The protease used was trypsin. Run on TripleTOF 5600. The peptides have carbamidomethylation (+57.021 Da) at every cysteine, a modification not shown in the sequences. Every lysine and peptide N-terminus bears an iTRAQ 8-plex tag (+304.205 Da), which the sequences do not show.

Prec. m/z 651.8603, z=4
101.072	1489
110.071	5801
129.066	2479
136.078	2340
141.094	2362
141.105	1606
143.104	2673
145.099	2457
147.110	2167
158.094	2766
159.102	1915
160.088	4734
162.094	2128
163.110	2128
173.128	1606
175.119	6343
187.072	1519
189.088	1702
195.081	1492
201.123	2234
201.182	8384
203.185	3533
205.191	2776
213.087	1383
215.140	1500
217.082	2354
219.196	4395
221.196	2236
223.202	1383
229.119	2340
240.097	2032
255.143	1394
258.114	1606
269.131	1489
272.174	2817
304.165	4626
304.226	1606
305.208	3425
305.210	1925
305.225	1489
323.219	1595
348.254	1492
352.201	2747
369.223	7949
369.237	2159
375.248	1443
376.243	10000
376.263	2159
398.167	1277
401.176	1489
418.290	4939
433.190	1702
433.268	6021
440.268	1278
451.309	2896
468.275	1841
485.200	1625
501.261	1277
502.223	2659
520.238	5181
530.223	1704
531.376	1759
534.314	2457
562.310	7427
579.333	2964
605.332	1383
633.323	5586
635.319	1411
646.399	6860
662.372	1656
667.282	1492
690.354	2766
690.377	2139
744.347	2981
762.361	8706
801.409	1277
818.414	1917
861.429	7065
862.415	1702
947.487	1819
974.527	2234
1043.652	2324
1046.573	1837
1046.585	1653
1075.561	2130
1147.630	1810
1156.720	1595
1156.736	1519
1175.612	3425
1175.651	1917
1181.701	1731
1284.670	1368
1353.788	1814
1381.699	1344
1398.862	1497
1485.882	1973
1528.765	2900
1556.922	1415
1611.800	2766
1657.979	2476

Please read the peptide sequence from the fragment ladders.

For precursor m/z 651.8603 and charge 4+: neutral mass 2603.412 Da.

With water plus a proton (19.018) as the starting point, the y ladder from the C-terminus reads:
y1 175.119: +156.101 = R
y2 272.174: +97.055 = P
y3 369.223: +97.049 = P
y 1043.652: +674.429 = residues not identified by this step
y 1156.736: +113.084 = L/I
y 1398.862: +242.126 = tentatively E + L/I, order unknown
y 1485.882: +87.020 = S
y 1556.922: +71.040 = A
y 1657.979: +101.057 = T
Mass difference, last y ion to MH+: 946.44 = residues not identified by this step

The b ladder begins at 1.007 (a proton) and is read from the N-terminus:
b1 376.243: +375.236 = A with the terminal +304.21
b2 433.268: +57.025 = G
b3 562.310: +129.042 = E
b4 690.377: +128.067 = Q
b6 947.487: +257.110 = tentatively A + W, or E + Q, order unknown

Together the steps give AGEQ(257.110 Da)TAS(242.126 Da)L(674.429 Da)PPR, with each open stretch written as its mass. L = Leu or Ile.

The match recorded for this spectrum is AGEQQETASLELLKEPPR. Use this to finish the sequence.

QE accounts for the 257.110 gap (calc. 257.101).
LE accounts for the 242.126 gap (calc. 242.127).
LK[iTRAQ8plex]E accounts for the 674.429 gap (calc. 674.427).
Total: 2603.438 Da calculated, 2603.412 Da from the precursor.

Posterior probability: 99%
Annotated peaks: 101.072 is Imm-Q, 158.094 is y1-NH3, 175.119 is y1, 255.143 is y2-NH3, 272.174 is y2, 305.210 is tag ion, 348.254 is a1, 352.201 is y3-NH3, 369.223 is y3, 376.243 is b1, 433.268 is b2, 534.314 is a3, 562.310 is b3, 662.372 is a4, 690.377 is b4, 801.409 is b5-NH3, 947.487 is b6, 1043.652 is y6, 1156.736 is y7, 1398.862 is y9, 1485.882 is y10, 1556.922 is y11, 1657.979 is y12